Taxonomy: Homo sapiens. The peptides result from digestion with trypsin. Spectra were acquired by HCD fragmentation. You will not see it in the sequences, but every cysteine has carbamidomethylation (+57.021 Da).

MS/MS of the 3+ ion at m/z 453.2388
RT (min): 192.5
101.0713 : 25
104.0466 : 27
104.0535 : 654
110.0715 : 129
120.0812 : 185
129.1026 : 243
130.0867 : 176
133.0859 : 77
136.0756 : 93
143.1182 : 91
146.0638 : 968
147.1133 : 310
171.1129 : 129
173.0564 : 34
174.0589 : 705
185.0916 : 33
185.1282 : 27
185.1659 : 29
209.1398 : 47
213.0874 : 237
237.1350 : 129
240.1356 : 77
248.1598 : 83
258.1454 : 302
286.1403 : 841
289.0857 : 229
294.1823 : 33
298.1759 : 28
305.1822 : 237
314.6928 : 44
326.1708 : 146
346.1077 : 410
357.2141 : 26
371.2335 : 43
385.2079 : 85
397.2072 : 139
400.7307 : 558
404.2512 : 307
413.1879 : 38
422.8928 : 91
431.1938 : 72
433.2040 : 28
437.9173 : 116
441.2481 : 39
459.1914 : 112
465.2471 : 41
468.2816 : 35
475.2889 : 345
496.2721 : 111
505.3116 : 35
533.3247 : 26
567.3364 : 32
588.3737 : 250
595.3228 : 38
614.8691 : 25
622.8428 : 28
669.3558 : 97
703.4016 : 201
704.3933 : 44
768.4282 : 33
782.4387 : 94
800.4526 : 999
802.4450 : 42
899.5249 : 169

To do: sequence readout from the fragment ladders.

The precursor ion at m/z 453.2388 carries charge 3+, so its neutral mass is 1356.695 Da.

With water plus a proton (19.018) as the starting point, the y ladder from the C-terminus reads:
y1 147.1133: +128.0955 = K
y2 248.1598: +101.0465 = T
y3 305.1822: +57.0224 = G
y4 404.2512: +99.0690 = V
y5 475.2889: +71.0377 = A
y6 588.3737: +113.0848 = L/I
y7 703.4016: +115.0279 = D
y8 800.4526: +97.0510 = P
y9 899.5249: +99.0723 = V
Final y -> MH+: 458.18 = a gap, left open

Reading the b ions from the N-terminus, with a proton (1.007) as the start:
b1 174.0589: +173.0516 = M with the terminal +42.01
b2 289.0857: +115.0268 = D
b3 346.1077: +57.0220 = G
b4 459.1914: +113.0837 = L/I

Peptide matched to the spectrum: (+42.01)-MDGIVPDIAVGTK, computed mass 1356.696 Da. These steps cannot tell L from I.

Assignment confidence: 0.99
Peaks accounted for:
800.4526	y8
146.0638	a1
286.1403	internal DGI
174.0589	b1
104.0535	immonium M
400.7307	y8++
346.1077	b3
475.2889	y5
147.1133	y1
404.2512	y4
258.1454	internal VGT
588.3737	y6
129.1026	y1-H2O
305.1822	y3
213.0874	internal PD
289.0857	b2
703.4016	y7
130.0867	y1-NH3
899.5249	y9
326.1708	internal PDI
397.2072	internal PDIA
171.1129	internal GI
459.1914	b4
782.4387	y8-H2O
143.1182	internal GI-CO
385.2079	internal DGIV
248.1598	y2
240.1356	internal VGT-H2O
431.1938	a4
173.0564	internal DG
185.0916	internal PD-CO
185.1282	internal IA
357.2141	y11+++